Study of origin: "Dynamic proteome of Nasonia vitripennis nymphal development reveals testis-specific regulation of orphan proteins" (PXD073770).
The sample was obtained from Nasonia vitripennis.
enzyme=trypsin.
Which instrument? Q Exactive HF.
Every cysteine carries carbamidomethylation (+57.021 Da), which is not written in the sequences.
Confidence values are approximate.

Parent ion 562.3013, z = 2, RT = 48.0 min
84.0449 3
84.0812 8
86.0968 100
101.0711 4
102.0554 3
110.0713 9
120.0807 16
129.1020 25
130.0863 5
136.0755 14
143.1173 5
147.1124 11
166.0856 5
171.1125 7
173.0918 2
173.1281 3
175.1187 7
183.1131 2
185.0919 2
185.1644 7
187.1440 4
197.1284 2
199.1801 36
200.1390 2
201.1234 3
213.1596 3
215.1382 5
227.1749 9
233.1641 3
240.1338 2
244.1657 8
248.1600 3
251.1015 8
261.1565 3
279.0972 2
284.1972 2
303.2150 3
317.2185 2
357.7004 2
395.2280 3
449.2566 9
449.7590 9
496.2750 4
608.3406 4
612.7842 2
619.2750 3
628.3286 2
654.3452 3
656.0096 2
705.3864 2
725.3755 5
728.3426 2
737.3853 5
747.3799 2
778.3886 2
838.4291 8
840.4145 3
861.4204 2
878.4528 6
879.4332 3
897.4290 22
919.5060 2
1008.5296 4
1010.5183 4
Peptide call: LLGDASATFTK (very high)
Chemical formula: C50H82N12O17 | Calculated mass: 1122.5921 Da | Precursor mass error: -3.6 ppm | Measured neutral mass: 1122.588 Da
Peak labels: 84.0812 immonium K-NH3, 86.0968 immonium L/I, 120.0807 immonium F, 129.1020 y1-H2O, 130.0863 y1-NH3, 147.1124 y1, 173.0918 int. AT, 199.1801 a2, 227.1749 b2, 248.1600 y2, 284.1972 b3, 395.2280 y3, 496.2750 y4, 628.3286 b7, 654.3452 y6, 725.3755 y7, 840.4145 y8, 897.4290 y9, 1010.5183 y10
Likely interfering peptide: LGLTEYQAVK, 2+, precursor 561.31. Ions: 171.1125 b2, 317.2185 y3, 608.3406 y5, 737.3853 y6, 838.4291 y7, 1008.5296 y9